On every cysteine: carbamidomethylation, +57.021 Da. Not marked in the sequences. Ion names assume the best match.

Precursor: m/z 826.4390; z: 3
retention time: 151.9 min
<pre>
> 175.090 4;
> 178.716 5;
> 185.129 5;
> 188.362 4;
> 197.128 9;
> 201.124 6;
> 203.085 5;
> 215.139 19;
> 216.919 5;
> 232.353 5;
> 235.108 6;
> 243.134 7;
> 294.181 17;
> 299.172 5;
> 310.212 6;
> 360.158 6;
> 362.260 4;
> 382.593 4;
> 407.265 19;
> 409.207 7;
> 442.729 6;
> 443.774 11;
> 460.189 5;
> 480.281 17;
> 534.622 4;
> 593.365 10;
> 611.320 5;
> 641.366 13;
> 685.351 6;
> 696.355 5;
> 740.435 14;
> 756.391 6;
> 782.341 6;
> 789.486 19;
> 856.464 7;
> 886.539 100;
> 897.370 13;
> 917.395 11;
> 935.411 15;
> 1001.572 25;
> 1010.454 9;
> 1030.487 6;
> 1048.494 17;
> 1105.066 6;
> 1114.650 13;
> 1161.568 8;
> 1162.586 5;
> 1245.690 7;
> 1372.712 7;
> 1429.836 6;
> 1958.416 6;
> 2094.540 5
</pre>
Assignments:
* 886.539 = y_8
* 1001.572 = y_9
* 215.139 = a_2
* 407.265 = int PPVI
* 789.486 = y_7
* 480.281 = y_4
* 294.181 = int PPV
* 1114.650 = y_10
* 641.366 = int PPVIYA
* 443.774 = y_8++
* 593.365 = y_5
* 197.128 = int PV
* 409.207 = int DPPV
* 243.134 = b_2
* 310.212 = int PVI
* 235.108 = int SF
* 185.129 = int LA
* 299.172 = int NAI
Leading candidate: ELAGSFENAILAM[+15.9949]LDPPVIYAVK (highly likely, 90%)
Mods: oxidation on M13 | Molecular formula: C114H181N25O34S | Precursor error: +1.1 ppm | Backbone bonds with an ion: 7 of 22 | Measured neutral mass: 2476.295 Da

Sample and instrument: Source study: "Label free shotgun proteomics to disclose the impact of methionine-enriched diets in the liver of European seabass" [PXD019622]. Species of origin: Dicentrarchus labrax. Protease used: trypsin. MS used: Q Exactive.